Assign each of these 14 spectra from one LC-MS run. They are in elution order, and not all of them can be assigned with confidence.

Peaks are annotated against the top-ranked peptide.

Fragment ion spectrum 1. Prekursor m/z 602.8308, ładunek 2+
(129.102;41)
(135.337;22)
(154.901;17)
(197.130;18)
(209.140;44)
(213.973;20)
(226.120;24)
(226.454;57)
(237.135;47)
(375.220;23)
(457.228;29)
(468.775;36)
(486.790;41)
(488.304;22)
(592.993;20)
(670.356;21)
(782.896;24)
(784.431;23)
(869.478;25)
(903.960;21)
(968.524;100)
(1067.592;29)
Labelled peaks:
mz,ion
670.356,y6
968.524,y10
1067.592,y11 +V
237.135,b2 +HV
375.220,b4-H2O
457.228,b10-H2O++
209.140,a2
226.120,int PQ
Call: HVVGAANPQGVR
Certainty: likely
Next best: none found

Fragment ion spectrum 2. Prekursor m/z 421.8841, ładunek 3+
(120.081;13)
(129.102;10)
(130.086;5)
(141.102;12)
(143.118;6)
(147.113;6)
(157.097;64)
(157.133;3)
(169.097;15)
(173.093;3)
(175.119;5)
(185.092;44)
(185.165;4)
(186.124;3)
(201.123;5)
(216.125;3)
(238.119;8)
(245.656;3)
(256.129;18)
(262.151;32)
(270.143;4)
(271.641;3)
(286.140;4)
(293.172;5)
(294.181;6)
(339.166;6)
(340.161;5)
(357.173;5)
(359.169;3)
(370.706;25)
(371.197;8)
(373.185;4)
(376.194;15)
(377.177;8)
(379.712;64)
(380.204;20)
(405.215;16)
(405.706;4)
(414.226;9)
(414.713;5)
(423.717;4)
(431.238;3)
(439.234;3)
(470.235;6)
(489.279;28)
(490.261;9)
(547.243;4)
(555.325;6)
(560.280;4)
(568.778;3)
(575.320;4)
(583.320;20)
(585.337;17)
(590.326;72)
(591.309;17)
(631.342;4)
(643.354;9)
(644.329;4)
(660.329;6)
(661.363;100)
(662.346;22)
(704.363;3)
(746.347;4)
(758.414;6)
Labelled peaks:
mz,ion
147.113,y1 +K
294.181,y2 +F
431.238,y3 +H
216.125,y3++
560.280,y4 +E
746.347,y6 +GE
405.215,b3 +FK[Methyl]D
575.320,b5 +LG
704.363,b6 +E
129.102,y1-H2O
130.086,y1-NH3
271.641,y4-H2O++
120.081,imm. F
Call: FK[Methyl]DLGEEHFK
Certainty: unlikely
Next best: FKD[Methyl]LGEEHFK, unlikely
The site of the modification is ambiguous.

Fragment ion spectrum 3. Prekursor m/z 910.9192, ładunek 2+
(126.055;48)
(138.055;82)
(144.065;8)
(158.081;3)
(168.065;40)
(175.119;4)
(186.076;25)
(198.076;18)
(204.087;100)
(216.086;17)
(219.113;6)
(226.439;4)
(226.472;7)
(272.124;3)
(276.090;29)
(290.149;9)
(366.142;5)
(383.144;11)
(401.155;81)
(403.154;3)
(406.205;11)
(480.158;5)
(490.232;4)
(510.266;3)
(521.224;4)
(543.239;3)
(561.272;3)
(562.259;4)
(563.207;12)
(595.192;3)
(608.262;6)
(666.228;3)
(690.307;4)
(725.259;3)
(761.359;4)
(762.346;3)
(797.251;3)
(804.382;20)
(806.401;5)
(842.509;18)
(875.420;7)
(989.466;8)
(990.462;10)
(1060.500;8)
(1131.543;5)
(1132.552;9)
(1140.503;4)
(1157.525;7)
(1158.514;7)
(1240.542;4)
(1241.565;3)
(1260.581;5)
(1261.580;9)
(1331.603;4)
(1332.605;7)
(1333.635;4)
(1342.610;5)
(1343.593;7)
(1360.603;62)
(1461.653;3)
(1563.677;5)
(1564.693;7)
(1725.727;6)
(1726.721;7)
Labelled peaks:
mz,ion
175.119,y1 +R
406.205,y4 +GSS
521.224,y5 +N[Deamidated]
608.262,y6 +S
804.382,y8 +PV
875.420,y9 +A
989.466,y10 +N
1060.500,y11 +A
1131.543,y12 +A
1260.581,y13 +E
1331.603,y14 +A
219.113,b2 +FA
290.149,b3 +A
490.232,b5 +AE
561.272,b6 +A
690.307,b7 +E
761.359,b8 +A
1332.605,y14 M+1
Call: FAAAEAEAANAPVSN[Deamidated]GSSR
Certainty: probable
Next best: none found
Mods: deamidation on N15 | Bonds covered: 13 of 18 | Residues whose order the peaks leave open: F1-A2, A4-E5, P12-V13, G16-S18

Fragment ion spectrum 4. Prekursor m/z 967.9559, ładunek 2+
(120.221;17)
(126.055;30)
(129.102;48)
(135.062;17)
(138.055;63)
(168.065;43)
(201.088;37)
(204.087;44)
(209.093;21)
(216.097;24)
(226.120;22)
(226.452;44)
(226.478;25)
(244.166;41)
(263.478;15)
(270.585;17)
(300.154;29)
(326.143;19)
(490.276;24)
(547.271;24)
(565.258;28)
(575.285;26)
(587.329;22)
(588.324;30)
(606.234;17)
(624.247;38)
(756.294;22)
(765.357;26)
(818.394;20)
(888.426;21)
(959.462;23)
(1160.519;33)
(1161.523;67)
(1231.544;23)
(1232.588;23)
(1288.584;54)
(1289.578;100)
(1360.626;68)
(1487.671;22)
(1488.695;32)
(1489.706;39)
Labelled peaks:
mz,ion
587.329,y6
959.462,y10
1160.519,y12 +SN
1231.544,y13 +A
1288.584,y14 +G
1487.671,y17 +GAA
201.088,b2 +AE
300.154,b3 +V
575.285,b6 +FGA
216.097,int GAS
1161.523,y12 M+1
1289.578,y14 M+1
Call: AEVFGAAGASNDDAAGGQAVR with an M+1 precursor
Certainty: probable
Next best: none found
Mods: none | Bonds covered: 9 of 20 | Residues whose order the peaks leave open: A1-E2, G5-A6, S10-N11, D12-A15, G16-R21

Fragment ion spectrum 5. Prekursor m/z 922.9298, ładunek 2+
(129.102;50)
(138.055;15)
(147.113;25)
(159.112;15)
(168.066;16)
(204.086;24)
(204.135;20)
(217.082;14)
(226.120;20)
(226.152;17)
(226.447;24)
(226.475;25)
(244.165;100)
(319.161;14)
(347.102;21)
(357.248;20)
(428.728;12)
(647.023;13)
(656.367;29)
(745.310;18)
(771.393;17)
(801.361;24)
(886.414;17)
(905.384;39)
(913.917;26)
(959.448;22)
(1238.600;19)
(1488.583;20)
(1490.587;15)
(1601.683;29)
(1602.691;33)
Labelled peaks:
mz,ion
147.113,y1 +K
244.165,y2 +P
357.248,y3 +L
656.367,y6 +SPD
771.393,y7 +D
886.414,y8 +D
1238.600,y11 +SHK
347.102,b3 +NEC
959.448,b8
1488.583,b13
1601.683,b14 +L
801.361,b14++
129.102,y1-H2O
913.917,p-H2O++
1602.691,b14 M+1
Call: NECFLSHKDDSPDLPK
Certainty: confident
Next best: none found
Mods: none | Bonds covered: 8 of 15 | Residues whose order the peaks leave open: N1-C3, F4-L5, S6-K8, S11-D13

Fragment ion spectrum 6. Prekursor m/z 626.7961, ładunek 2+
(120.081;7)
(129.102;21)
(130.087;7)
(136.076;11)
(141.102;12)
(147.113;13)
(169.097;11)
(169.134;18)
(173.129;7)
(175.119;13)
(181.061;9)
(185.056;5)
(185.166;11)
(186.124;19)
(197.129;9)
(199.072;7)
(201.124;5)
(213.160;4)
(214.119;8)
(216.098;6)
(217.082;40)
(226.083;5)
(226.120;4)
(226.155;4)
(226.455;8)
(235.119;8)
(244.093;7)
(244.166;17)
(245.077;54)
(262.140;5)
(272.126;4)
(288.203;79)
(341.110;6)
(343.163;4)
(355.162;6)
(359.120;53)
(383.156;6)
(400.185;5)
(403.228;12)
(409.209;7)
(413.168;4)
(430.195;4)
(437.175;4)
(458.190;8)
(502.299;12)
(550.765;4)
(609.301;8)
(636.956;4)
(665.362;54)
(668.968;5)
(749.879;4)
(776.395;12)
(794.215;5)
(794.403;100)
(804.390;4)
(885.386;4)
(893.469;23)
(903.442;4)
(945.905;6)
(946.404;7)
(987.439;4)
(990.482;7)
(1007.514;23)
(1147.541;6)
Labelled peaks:
mz,ion
175.119,y1 +R
288.203,y2 +I
403.228,y3 +D
502.299,y4 +V
665.362,y5 +Y
794.403,y6 +E
893.469,y7 +V
1007.514,y8 +N
245.077,b2 +DE
359.120,b3 +N
458.190,b4 +V
776.395,y6-H2O
990.482,y8-NH3
341.110,b3-H2O
217.082,a2
430.195,a4
186.124,int NV-CO
214.119,int NV
216.098,int EN-CO
226.083,int EN-H2O
244.093,int EN
343.163,int ENV
136.076,imm. Y
Call: DENVEYVDIR with an M+1 precursor
Certainty: confident
Next best: none found
Mods: none | Bonds covered: 8 of 9 | Residues whose order the peaks leave open: D1-E2

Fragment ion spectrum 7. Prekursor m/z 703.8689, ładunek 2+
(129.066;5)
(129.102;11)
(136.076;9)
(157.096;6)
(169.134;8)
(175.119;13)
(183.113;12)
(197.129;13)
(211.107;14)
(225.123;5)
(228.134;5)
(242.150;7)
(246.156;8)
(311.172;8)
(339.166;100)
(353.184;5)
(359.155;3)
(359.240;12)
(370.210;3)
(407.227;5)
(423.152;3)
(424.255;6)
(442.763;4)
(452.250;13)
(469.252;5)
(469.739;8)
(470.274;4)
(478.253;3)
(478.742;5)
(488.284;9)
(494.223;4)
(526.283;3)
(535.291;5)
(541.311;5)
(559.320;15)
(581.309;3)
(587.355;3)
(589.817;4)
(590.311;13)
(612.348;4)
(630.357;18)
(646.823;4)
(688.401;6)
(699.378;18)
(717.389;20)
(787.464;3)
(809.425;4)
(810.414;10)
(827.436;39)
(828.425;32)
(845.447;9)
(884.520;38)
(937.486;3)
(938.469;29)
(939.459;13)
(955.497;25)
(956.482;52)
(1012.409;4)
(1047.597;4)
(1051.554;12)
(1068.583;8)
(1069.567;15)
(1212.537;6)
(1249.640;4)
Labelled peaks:
mz,ion
175.119,y1 +R
587.355,y5
688.401,y6 +T
787.464,y7 +V
884.520,y8 +P
442.763,y8++
1047.597,y9 +Y
1249.640,y11 +SD
157.096,b2 +GV
359.155,b4 +SD
129.102,a2
136.076,imm. Y
Call: GVSDYPVTGLELR with an M+1 precursor
Certainty: probable
Next best: none found
Mods: none | Bonds covered: 7 of 12 | Residues whose order the peaks leave open: G1-V2, S3-D4, G9-L12

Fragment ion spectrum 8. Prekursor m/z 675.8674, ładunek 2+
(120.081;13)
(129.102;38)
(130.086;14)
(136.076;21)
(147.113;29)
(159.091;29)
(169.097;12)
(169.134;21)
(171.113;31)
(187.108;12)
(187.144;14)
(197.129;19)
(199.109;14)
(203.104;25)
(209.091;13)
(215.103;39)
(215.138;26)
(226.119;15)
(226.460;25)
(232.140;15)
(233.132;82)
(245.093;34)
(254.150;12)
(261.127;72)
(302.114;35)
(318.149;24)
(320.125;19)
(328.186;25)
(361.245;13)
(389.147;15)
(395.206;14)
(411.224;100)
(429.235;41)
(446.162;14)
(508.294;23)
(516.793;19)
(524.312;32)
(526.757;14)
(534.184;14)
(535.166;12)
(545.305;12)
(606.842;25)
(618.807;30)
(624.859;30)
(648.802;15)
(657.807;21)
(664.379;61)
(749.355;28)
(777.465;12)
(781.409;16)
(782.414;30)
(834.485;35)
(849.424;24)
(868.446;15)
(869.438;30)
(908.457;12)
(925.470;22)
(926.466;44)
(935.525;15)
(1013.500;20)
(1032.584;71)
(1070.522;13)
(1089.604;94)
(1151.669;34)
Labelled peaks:
mz,ion
232.140,y2 +GR
395.206,y3 +Y
508.294,y4 +L
664.379,y6 +GV
777.465,y7 +I
834.485,y8 +G
935.525,y9 +T
1032.584,y10 +P
516.793,y10++
1089.604,y11 +G
545.305,y11++
261.127,b2 +M[Oxidation]L
318.149,b3 +G
197.129,b2-CH4SO
254.150,b3-CH4SO
233.132,a2
136.076,imm. Y
Call: M[Oxidation]LGPTGIGVLYGR with an M+1 precursor
Certainty: confident
Next best: none found
Mods: oxidation on M1 | Bonds covered: 9 of 12 | Residues whose order the peaks leave open: M1-L2, G8-V9, G12-R13

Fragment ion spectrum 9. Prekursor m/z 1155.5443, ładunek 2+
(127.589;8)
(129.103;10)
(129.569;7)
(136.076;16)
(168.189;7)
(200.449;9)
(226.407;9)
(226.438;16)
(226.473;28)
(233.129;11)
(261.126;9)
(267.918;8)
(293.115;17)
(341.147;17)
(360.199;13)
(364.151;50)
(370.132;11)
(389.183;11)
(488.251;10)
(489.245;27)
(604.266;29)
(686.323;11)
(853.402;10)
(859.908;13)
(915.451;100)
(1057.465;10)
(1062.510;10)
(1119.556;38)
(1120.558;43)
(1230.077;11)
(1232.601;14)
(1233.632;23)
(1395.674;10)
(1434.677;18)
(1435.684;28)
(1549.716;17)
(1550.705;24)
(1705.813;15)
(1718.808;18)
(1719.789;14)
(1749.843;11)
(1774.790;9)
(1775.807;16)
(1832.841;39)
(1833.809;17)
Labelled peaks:
mz,ion
360.199,y4
489.245,y5 +E
604.266,y6 +D
915.451,y9 +PTI
1062.510,y10 +F
1119.556,y11 +G
1434.677,y14 +SDL
1549.716,y15 +D
1774.790,y18 +GPA
293.115,b2 +YE
364.151,b3 +A
341.147,int GPAD
136.076,imm. Y
1120.558,y11 M+1
1435.684,y14 M+1
1775.807,y18 M+1
Call: YEALGGPADSDLGFPTIDEGAGR with an M+2 precursor
Certainty: confident
Next best: none found
Mods: none | Bonds covered: 11 of 22 | Residues whose order the peaks leave open: Y1-E2, L4-G5, G6-A8, S10-L12, P15-I17, G20-R23

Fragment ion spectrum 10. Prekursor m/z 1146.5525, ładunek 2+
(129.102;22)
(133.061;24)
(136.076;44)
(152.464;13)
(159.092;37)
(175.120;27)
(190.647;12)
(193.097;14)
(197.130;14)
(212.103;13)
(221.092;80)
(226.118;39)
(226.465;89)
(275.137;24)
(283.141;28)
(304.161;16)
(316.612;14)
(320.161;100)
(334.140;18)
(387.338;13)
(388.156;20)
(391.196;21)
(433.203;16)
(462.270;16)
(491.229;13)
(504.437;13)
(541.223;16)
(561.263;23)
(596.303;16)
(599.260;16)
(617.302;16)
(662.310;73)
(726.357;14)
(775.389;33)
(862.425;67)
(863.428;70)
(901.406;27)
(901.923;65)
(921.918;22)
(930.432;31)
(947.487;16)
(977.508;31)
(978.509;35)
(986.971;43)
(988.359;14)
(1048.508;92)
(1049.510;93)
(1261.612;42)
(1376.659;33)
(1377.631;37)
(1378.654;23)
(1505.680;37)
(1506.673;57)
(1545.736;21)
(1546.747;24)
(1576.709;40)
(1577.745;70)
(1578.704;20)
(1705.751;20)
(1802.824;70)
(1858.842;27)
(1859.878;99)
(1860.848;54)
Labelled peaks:
mz,ion
175.120,y1 +R
304.161,y2 +E
433.203,y3 +E
561.263,y4 +Q
662.310,y5 +T
775.389,y6 +L
862.425,y7 +S
1048.508,y8 +W
1261.612,y10 +NV
1376.659,y11 +D
1505.680,y12 +E
1576.709,y13 +A
901.406,y15++ +PQ
1858.842,y16 +G
221.092,b2 +GY
320.161,b3 +V
193.097,a2
283.141,int GPQ
541.223,int PQAED
136.076,imm. Y
159.092,imm. W
863.428,y7 M+1
1049.510,y8 M+1
1506.673,y12 M+1
Call: GYVLGPQAEDNVWSLTQEER with an M+1 precursor
Certainty: probable
Next best: GYVLGPQ[Deamidated]AEDNVWSLTQEER, unlikely
The extra dalton could be deamidation or an isotope peak.
Mods: none | Bonds covered: 16 of 19 | Residues whose order the peaks leave open: G1-Y2, P6-Q7, N11-V12

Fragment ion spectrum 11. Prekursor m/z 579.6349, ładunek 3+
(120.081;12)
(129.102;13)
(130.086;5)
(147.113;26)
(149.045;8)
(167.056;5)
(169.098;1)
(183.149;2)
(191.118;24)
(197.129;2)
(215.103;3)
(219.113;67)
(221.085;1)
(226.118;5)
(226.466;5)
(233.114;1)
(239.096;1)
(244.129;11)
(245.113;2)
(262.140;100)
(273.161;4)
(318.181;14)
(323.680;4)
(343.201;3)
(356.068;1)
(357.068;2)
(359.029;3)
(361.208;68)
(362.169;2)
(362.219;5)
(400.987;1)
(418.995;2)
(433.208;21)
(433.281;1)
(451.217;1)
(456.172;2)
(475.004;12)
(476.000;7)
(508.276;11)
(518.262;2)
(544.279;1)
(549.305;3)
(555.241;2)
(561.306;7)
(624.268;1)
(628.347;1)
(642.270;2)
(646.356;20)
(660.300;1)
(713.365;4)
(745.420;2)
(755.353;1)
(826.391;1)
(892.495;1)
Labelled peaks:
mz,ion
147.113,y1 +K
549.305,y5
646.356,y6 +P
323.680,y6++
745.420,y7 +V
892.495,y8 +F
129.102,y1-H2O
130.086,y1-NH3
628.347,y6-H2O
456.172,b5-H2O
555.241,b6-H2O
642.270,b7-H2O
755.353,b8-H2O
826.391,b9-H2O
120.081,imm. F
Call: ETGADVSIAFVPPAFSK with an M+1 precursor
Certainty: probable
Next best: none found
Mods: none | Bonds covered: 5 of 16 | Residues whose order the peaks leave open: E1-A9, P13-S16

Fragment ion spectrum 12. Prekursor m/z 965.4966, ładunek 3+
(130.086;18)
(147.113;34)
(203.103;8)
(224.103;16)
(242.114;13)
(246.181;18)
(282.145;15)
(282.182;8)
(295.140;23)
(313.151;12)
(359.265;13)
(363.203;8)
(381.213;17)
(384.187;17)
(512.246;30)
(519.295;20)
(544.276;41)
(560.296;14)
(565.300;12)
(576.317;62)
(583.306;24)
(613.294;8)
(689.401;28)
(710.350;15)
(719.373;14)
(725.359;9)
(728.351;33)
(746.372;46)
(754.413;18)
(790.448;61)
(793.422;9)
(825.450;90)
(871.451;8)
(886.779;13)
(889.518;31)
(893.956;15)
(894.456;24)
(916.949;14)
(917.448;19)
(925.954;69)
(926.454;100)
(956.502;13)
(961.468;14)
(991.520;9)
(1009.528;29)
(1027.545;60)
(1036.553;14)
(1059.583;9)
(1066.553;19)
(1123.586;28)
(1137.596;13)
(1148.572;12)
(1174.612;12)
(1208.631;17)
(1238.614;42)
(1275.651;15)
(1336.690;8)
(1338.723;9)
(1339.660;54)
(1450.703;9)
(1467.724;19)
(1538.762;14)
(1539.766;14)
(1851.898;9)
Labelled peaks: -
Call: no confident match

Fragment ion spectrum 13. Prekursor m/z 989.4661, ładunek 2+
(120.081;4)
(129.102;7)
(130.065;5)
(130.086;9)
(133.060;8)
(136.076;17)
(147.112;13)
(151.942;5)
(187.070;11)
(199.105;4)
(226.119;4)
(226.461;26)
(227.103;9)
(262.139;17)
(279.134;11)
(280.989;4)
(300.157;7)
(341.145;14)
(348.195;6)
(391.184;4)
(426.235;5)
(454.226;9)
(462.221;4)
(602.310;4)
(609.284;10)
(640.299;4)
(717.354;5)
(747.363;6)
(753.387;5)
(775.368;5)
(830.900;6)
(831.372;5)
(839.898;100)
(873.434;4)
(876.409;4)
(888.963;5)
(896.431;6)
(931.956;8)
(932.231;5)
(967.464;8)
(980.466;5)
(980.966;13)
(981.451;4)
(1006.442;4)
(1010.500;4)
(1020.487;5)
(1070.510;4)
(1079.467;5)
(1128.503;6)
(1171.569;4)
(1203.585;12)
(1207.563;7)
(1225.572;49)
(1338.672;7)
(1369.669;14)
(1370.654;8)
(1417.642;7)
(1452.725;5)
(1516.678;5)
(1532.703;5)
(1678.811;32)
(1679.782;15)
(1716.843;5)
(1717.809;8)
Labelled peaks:
mz,ion
147.112,y1 +K
262.139,y2 +D
391.184,y3 +E
462.221,y4 +A
609.284,y5 +F
1128.503,y10
1225.572,y11 +P
1338.672,y12 +L
1452.725,y13 +N
1678.811,y15 +PE
839.898,y15++
896.431,y16++ +I
931.956,y17++ +A
187.070,b2 +DA
300.157,b3 +I
640.299,b6 +PEN
753.387,b7 +L
1369.669,b13
1716.843,b16 +FAE
129.102,y1-H2O
130.086,y1-NH3
1207.563,y11-H2O
830.900,y15-H2O++
831.372,y15-NH3++
980.466,p-H2O++
980.966,p-NH3++
227.103,int PE
341.145,int PEN
120.081,imm. F
Call: DAIPENLPPLTADFAEDK + a sodium ion in place of a proton (+21.982 Da) (site open)
Certainty: probable
Next best: none found

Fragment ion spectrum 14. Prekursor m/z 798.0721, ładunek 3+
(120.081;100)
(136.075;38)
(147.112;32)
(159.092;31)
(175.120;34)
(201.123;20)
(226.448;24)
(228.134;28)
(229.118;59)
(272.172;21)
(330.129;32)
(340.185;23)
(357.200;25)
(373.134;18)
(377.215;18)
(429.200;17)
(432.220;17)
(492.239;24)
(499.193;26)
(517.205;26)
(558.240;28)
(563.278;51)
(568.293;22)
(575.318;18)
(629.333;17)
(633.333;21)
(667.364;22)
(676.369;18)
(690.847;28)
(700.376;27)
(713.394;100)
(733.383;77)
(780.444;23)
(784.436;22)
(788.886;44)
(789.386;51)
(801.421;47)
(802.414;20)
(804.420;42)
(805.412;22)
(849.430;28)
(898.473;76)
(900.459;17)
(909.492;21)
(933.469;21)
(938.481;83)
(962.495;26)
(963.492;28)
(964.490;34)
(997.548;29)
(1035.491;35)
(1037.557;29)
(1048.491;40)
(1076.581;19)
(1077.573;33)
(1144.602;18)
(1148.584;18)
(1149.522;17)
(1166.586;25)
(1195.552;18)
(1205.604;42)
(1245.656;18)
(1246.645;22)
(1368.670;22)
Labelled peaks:
mz,ion
175.120,y1 +R
377.215,y3 +TT
492.239,y4 +D
563.278,y5 +A
676.369,y6 +L
733.383,y7 +G
804.420,y8 +A
933.469,y9 +E
1048.491,y10 +D
1195.552,y11 +F
229.118,b2 +VE
568.293,b5 +LPE
780.444,b7 +LV
909.492,b8 +E
201.123,a2
340.185,int ELP
373.134,int DEAG
667.364,int PELVEV
120.081,imm. F
Call: VELPELVEVTSFDEAGLADTTR with an M+1 precursor
Certainty: confident
Next best: none found
Mods: none | Bonds covered: 14 of 21 | Residues whose order the peaks leave open: V1-E2, L3-E5, L6-V7, V9-S11

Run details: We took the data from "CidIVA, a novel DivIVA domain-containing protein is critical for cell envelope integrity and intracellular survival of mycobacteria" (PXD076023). The study examines the function of DivIVA-domain proteins of Mycobacterium smegmatis, here the interaction partners of Msm5083 in lipid biogenesis. Anti-FLAG immunoprecipitates from a strain expressing 3XFLAG-tagged Msm5083 and from a control strain carrying the empty 3XFLAG vector, both grown 12 h, were compared in four biological replicates each. Sample conditions: organism: Mycobacterium smegmatis; material: cell lysate immunoprecipitate; treatment: anti-FLAG pull-down; time: 12 h growth. The peptides come from proteins digested with trypsin. For these measurements the instrument was orbitrap and fragmentation was done by HCD.